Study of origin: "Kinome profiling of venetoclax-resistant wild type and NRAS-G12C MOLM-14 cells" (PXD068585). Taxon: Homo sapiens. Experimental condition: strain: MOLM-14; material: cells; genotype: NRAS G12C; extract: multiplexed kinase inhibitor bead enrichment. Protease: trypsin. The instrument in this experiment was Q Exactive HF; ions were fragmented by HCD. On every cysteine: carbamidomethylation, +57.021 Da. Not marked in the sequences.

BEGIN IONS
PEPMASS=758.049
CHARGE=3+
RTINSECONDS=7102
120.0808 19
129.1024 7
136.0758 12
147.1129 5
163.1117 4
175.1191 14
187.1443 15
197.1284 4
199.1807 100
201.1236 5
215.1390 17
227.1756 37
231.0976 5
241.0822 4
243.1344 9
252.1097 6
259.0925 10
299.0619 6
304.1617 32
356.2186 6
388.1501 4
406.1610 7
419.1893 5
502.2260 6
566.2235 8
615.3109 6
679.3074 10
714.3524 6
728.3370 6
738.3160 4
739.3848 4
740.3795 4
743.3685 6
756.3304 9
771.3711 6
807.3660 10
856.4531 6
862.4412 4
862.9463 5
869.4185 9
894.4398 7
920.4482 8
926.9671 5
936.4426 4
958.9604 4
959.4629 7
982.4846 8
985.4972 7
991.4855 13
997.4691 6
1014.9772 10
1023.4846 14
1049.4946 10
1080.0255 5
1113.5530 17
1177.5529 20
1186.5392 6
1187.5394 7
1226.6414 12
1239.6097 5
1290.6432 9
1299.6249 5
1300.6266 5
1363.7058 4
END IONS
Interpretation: LLEEFVNHIQELQIM[Oxidation]DER - 0.99
Modifications: oxidation on M15
Calculated mass: 2271.1205 Da
Backbone bonds with an ion: 16 of 17
From protein: Exocyst complex component 5 (EXOC5, O00471)
Residues: 42-59
Protein's organism: Homo sapiens
Peak identities:
immonium F 120.0808
y1 175.1191
a2 199.1807
internal LE-CO 215.1390
b2 227.1756
internal EE-CO 231.0976
internal EE-H2O 241.0822
internal LE 243.1344
internal NH 252.1097
internal EE 259.0925
y2 304.1617
b3 356.2186
internal EEF-H2O 388.1501
internal EEF 406.1610
y3 419.1893
y4-CH4SO 502.2260
y4 566.2235
y5-CH4SO 615.3109
y5 679.3074
y11²⁺ 714.3524
y6-CH4SO 743.3685
y12²⁺ 771.3711
y6 807.3660
y7-CH4SO 856.4531
y14-CH4SO²⁺ 862.4412
y14-CH4SO²⁺ 13C 862.9463
y14²⁺ 894.4398
y7 920.4482
y15-CH4SO²⁺ 926.9671
y15²⁺ 958.9604
y15²⁺ 13C 959.4629
y8-CH4SO 985.4972
y16-CH4SO²⁺ 991.4855
y16-NH3²⁺ 1014.9772
y16²⁺ 1023.4846
y8 1049.4946
y17²⁺ 1080.0255
y9-CH4SO 1113.5530
y9 1177.5529
y10-CH4SO 1226.6414
y10 1290.6432
y11-CH4SO 1363.7058